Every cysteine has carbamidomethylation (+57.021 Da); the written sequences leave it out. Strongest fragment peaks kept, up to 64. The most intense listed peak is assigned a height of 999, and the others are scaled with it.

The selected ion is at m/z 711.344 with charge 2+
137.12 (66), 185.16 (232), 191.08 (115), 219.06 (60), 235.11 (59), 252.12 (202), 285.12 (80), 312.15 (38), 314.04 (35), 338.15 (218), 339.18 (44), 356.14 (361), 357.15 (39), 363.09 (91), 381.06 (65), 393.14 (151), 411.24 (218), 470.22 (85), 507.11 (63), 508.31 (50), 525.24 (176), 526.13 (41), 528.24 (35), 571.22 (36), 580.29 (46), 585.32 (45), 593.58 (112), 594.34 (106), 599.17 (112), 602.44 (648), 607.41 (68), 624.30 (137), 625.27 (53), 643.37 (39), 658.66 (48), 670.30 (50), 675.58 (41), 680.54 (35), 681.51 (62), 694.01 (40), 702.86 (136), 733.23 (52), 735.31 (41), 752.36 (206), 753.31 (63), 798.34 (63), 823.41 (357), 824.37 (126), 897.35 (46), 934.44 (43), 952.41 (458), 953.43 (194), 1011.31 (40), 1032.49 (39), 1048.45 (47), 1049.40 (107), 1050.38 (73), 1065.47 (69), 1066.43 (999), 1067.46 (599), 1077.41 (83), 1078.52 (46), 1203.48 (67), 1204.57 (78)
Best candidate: AFHNEAQVNPER[Label:13C(6)15N(4)] (99%)
PTMs: a heavy SILAC label on R12 | Backbone bonds with an ion: 10 of 11 | Protein's organism: Homo sapiens | Neutral mass: 1420.673 Da | Residues the ladder does not order: A1-F2
Identified fragments: 1066.43 (y9); 602.44 (y10^2); 1067.46 (y9 M+1); 952.41 (y8); 356.14 (b3); 823.41 (y7); 185.16 (y1); 338.15 (b3-18); 411.24 (y3); 752.36 (y6); 953.43 (y8 M+1); 525.24 (y4); 393.14 (y3-18); 624.30 (y5); 824.37 (y7 M+1); 191.08 (a2); 599.17 (b5); 1049.40 (y9-17); 470.22 (b4); 1050.38 (y9-17 M+1); 1203.48 (y10); 753.31 (y6 M+1); 798.34 (b7); 219.06 (b2); 625.27 (y5 M+1); 670.30 (b6); 1048.45 (y9-18); 897.35 (b8); 934.44 (y8-18); 735.31 (y6-17); 526.13 (y4 M+1); 1011.31 (b9); 357.15 (b3 M+1); 571.22 (a5); 314.04 (y2)

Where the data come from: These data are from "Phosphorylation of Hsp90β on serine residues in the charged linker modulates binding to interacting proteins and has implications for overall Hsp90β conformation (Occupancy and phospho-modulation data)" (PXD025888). Organism of origin: Homo sapiens. Which instrument? Orbitrap Fusion. Fragment m/z values are accurate only to about 0.5.